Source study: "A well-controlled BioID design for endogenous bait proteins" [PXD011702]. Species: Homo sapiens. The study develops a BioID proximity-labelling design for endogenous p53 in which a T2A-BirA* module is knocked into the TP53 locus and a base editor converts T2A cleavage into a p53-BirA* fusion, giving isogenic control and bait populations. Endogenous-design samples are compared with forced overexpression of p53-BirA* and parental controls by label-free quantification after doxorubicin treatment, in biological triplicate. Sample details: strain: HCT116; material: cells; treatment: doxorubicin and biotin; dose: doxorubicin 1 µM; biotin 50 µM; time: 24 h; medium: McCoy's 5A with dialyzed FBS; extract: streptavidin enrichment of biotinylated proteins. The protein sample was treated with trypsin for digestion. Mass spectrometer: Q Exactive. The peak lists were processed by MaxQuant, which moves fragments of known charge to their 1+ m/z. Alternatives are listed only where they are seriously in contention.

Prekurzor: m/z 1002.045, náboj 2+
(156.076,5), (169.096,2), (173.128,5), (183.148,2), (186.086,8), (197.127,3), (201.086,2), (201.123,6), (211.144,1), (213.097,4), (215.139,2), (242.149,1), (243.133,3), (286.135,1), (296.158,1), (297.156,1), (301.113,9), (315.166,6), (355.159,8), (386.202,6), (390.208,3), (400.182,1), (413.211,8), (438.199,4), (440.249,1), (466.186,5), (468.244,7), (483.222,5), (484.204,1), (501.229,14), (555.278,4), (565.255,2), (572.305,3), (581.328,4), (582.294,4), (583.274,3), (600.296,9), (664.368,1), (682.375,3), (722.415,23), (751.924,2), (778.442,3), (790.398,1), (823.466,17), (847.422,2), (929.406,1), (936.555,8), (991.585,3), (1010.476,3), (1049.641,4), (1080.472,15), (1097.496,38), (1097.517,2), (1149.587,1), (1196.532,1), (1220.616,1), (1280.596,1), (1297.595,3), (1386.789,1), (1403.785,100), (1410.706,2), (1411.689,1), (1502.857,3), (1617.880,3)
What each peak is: 156.076 [y1 +H] | 213.097 [y2 +G] | 413.211 [y4 +SL] | 722.415 [y7 +PLV] | 823.466 [y8 +T] | 936.555 [y9 +I] | 1049.641 [y10 +L] | 1403.785 [y13 +PEQ] | 1502.857 [y14 +V] | 751.924 [y14++] | 1617.880 [y15 +D] | 201.123 [b2 +SL] | 315.166 [b3 +N] | 386.202 [b4 +A] | 501.229 [b5 +D] | 600.296 [b6 +V] | 297.156 [b3-H2O] | 483.222 [b5-H2O] | 484.204 [b5-NH3] | 582.294 [b6-H2O] | 583.274 [b6-NH3] | 173.128 [a2] | 572.305 [a6] | 183.148 [internal PL-CO] | 186.086 [internal NA] | 197.127 [internal VP] | 211.144 [internal PL] | 215.139 [internal IT] | 242.149 [internal QL] | 301.113 [internal NAD] | 355.159 [internal PEQ] | 400.182 [internal NADV] | 468.244 [internal PEQL] | 581.328 [internal PEQLI] | 682.375 [internal PEQLIT]
Leading candidate: SLNADVPEQLITPLVSLGH (very strong, 99%)
Modified residues: none
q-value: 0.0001
Protein: Sister chromatid cohesion protein PDS5 homolog A (PDS5A, Q29RF7)
Residues: 764-782
Measured neutral mass: 2002.075 Da
Termini: one end was not made by the enzyme
Residues whose order the peaks leave open: S1-L2, P7-Q9, P13-V15, S16-L17